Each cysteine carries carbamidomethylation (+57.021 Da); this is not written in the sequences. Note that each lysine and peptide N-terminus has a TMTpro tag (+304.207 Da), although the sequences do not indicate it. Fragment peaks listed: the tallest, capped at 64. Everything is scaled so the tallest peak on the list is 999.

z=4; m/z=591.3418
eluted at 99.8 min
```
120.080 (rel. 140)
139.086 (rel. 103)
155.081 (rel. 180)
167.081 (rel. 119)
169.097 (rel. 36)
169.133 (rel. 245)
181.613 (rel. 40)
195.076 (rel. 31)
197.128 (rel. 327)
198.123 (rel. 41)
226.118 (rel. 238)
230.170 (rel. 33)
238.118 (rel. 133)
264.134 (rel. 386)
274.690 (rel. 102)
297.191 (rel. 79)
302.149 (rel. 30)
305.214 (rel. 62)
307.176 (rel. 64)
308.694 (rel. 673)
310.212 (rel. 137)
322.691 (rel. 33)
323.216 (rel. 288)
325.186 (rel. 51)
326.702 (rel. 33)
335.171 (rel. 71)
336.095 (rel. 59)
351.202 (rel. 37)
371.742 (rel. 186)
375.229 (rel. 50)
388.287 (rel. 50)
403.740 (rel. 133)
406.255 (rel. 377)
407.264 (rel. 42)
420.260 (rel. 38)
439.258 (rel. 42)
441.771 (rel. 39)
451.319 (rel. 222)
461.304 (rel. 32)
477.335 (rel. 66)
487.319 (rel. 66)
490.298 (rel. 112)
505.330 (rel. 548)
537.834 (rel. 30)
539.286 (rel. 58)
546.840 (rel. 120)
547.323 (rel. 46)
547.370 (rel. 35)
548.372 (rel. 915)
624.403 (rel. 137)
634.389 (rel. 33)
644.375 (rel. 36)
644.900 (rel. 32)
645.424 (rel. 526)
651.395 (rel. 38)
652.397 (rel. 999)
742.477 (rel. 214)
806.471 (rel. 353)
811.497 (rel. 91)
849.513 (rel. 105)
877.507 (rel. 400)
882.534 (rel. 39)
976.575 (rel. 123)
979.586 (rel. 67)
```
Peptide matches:
  TVFPGAVPVLPAS[Phospho]PPPK (99%)
Mods: phosphorylation on S13; Molecular formula: C97[13C]14H179N20[15N]4O29P; Bonds covered: 10 of 16; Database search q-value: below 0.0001; From protein: Epidermal growth factor receptor substrate 15-like 1 (EPS15L1, Q9UBC2); Position in protein: 217-233; Species: Homo sapiens; Measured neutral mass: 2361.338 Da; Order taken from the database: T1-V2, P4-G5, P8-L10, P11-S13
Fragment assignments: 120.08 is immonium F; 155.08 is int. PG; 169.10 is int. PA; 169.13 is int. VP-CO; 197.13 is int. VP; 226.12 is int. PGA; 274.69 is y2²⁺; 302.15 is int. FPG; 305.21 is tag ion; 310.21 is int. PVL; 323.22 is y3²⁺; 325.19 is int. PGAV; 336.10 is int. PAS[Phospho]; 371.74 is y4²⁺; 407.26 is int. PVLP; 441.77 is y6-H3PO4²⁺; 451.32 is y1; 477.34 is a2; 487.32 is b2-H2O; 490.30 is y7-H3PO4²⁺; 505.33 is b2; 539.29 is y7²⁺; 546.84 is y8-H3PO4²⁺; 548.37 is y2; 624.40 is a3; 634.39 is b3-H2O; 644.90 is y10-H3PO4²⁺; 645.42 is y3; 652.40 is b3; 742.48 is y4; 806.47 is b5; 811.50 is y5-H3PO4; 849.51 is a6; 877.51 is b6; 882.53 is y6-H3PO4; 976.58 is b7; 979.59 is y7-H3PO4

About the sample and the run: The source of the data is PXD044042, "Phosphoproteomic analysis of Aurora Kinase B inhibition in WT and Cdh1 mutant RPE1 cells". Origin (species): Homo sapiens. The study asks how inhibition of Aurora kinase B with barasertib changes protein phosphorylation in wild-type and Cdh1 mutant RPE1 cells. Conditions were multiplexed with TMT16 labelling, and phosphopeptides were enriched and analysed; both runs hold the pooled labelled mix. Conditions of this sample: strain: RPE1; material: cells; tmt mix: wild type and Cdh1 mutant, barasertib and untreated. For digestion, trypsin was used. The peptide ions were fragmented by HCD; the mass spectrometer was Orbitrap Eclipse.